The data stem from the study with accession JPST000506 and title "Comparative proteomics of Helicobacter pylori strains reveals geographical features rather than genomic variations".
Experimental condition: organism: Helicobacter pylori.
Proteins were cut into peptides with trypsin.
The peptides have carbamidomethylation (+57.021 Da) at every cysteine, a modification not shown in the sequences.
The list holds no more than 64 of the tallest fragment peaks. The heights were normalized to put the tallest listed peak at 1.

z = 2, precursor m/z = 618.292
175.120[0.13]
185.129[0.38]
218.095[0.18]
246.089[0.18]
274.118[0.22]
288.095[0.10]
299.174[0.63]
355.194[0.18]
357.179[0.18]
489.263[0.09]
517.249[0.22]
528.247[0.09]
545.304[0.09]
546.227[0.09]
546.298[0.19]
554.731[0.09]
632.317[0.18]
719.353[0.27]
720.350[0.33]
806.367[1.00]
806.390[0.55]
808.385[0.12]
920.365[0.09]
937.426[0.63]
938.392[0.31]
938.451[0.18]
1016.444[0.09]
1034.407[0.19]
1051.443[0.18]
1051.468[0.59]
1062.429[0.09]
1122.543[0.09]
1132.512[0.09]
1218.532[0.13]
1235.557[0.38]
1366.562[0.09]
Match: LANMSSSNNAAR
P(correct): 99%
PTMs: none | Chemical formula: C47H82N18O19S | Calculated mass: 1234.5724 Da | Matched intensity: 42% | Measured neutral mass: 1234.569 Da | Order not shown by the fragments: L1-A2, S7-A11
Marked peaks:
175.120[0.13] [y1]
185.129[0.38] [b2]
218.095[0.18] [unknown]
246.089[0.18] [unknown]
274.118[0.22] [unknown]
288.095[0.10] [unknown]
299.174[0.63] [b3]
355.194[0.18] [unknown]
357.179[0.18] [unknown]
489.263[0.09] [unknown]
517.249[0.22] [b5]
528.247[0.09] [unknown]
545.304[0.09] [unknown]
546.227[0.09] [unknown]
546.298[0.19] [unknown]
554.731[0.09] [unknown]
632.317[0.18] [y6]
719.353[0.27] [y7]
720.350[0.33] [unknown]
806.367[1.00] [unknown]
806.390[0.55] [y8]
808.385[0.12] [unknown]
920.365[0.09] [unknown]
937.426[0.63] [y9]
938.392[0.31] [unknown]
938.451[0.18] [unknown]
1016.444[0.09] [unknown]
1034.407[0.19] [unknown]
1051.443[0.18] [unknown]
1051.468[0.59] [y10]
1062.429[0.09] [unknown]
1122.543[0.09] [unknown]
1132.512[0.09] [unknown]
1218.532[0.13] [unknown]
1235.557[0.38] [unknown]
1366.562[0.09] [unknown]